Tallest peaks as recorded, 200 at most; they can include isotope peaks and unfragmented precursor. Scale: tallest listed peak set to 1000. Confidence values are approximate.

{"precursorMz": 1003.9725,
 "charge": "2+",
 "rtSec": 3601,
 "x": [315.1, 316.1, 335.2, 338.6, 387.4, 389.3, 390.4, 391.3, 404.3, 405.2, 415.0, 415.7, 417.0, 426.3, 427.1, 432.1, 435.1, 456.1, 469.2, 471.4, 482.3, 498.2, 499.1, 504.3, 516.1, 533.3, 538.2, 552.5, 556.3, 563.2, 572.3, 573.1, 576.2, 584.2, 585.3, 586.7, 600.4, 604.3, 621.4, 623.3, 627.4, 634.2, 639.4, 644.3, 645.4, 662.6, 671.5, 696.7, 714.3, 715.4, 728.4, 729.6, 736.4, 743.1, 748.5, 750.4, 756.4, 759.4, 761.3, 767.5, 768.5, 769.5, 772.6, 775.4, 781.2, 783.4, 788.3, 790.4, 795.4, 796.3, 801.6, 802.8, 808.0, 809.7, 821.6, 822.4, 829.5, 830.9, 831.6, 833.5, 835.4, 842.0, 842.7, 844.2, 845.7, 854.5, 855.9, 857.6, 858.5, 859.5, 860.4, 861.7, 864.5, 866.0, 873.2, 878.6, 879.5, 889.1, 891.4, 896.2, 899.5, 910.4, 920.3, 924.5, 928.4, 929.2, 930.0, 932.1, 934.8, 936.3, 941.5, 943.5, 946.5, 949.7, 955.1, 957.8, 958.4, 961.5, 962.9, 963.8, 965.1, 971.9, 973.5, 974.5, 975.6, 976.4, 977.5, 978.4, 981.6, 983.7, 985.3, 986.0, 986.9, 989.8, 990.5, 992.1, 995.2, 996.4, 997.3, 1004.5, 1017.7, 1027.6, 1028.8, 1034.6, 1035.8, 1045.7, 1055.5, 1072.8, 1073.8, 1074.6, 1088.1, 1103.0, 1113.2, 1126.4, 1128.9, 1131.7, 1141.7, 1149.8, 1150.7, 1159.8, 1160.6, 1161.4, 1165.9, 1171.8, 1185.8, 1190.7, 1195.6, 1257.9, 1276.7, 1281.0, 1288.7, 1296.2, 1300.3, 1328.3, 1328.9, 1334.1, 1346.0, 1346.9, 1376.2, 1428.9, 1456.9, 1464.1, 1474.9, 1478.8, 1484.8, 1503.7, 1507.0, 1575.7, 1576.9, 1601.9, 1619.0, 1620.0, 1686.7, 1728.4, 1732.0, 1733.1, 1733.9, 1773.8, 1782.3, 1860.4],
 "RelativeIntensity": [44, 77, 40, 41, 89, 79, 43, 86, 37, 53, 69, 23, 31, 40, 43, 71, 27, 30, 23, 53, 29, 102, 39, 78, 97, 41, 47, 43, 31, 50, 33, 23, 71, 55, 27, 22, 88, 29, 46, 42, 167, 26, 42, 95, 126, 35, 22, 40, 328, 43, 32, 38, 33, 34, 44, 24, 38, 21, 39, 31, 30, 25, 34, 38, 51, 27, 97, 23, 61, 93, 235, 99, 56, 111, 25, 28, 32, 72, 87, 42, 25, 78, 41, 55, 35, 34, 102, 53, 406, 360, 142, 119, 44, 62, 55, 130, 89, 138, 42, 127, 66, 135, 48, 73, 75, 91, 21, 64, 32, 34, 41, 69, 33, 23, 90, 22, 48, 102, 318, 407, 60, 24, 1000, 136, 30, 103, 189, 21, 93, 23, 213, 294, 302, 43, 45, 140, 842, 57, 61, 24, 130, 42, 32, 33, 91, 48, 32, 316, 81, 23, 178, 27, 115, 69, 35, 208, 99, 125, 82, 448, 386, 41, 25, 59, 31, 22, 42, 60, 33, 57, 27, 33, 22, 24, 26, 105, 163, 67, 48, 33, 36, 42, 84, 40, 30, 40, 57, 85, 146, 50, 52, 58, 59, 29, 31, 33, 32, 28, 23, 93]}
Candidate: QM(ox)GVTEWSVN(deam)GSPIDTLR [very high]
PTMs: oxidation on M2 and deamidation on N10
Precursor error: -5.5 ppm
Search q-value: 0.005
Source protein: Protein Wiz (WIZ, O95785)
Stretches of unproven order: Q1-M2, G3-V4, P13-I14, T16-R18
Interpreted peaks:
389.3: y3
714.3: y6
801.6: y7
858.5: y8
973.5: y9
1072.8: y10
1159.8: y11
1346.0: y12
1474.9: y13
1575.7: y14
1732.0: y16
533.3: b5
662.6: b6
1034.6: b9
1149.8: b10
1503.7: b14
1619.0: b15
600.4: y5-NH3
1141.7: y11-H2O
1456.9: y13-H2O
644.3: b6-H2O
645.4: b6-NH3
831.6: b7-NH3
1017.7: b9-NH3
1131.7: b10-H2O
1276.7: b12-NH3
995.2: prec-H2O++
715.4: y6 iso1
802.8: y7 iso1
974.5: y9 iso1
1073.8: y10 iso1
1150.7: b10 iso1
1160.6: y11 iso1
1346.9: y12 iso1
1620.0: b15 iso1
1733.1: y16 iso1

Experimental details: Sample organism: Homo sapiens. Proteins were proteolysed with trypsin. Instrument: LTQ Orbitrap Velos, CID. Fragment m/z values are accurate only to about 0.5.